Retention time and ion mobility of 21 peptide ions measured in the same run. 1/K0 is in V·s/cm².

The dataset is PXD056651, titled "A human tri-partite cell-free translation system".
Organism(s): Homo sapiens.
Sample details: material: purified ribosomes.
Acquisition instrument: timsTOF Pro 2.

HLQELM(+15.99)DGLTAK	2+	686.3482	39.9	0.971
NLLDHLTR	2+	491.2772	49.2	0.839
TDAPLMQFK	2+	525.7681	58.8	0.836
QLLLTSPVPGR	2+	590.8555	67.1	0.879
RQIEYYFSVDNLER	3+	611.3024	70.3	0.885
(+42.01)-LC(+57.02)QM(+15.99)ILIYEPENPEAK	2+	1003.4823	90.5	1.154
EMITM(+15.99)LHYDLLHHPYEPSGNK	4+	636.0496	65.4	0.896
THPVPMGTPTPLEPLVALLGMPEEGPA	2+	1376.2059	105.5	1.367
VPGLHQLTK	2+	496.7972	30.4	0.819
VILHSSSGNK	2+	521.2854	9.7	0.843
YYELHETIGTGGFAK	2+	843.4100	56.1	1.092
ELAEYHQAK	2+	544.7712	13.2	0.859
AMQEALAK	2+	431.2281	19.9	0.782
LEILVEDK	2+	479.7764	55.7	0.810
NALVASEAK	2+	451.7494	18.9	0.802
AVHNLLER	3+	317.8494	24.4	0.669
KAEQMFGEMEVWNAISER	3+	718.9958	87.2	0.871
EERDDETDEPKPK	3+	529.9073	8.9	0.803
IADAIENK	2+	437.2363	19.6	0.764
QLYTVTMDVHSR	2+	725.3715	47.6	1.019
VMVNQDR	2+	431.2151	16.6	0.779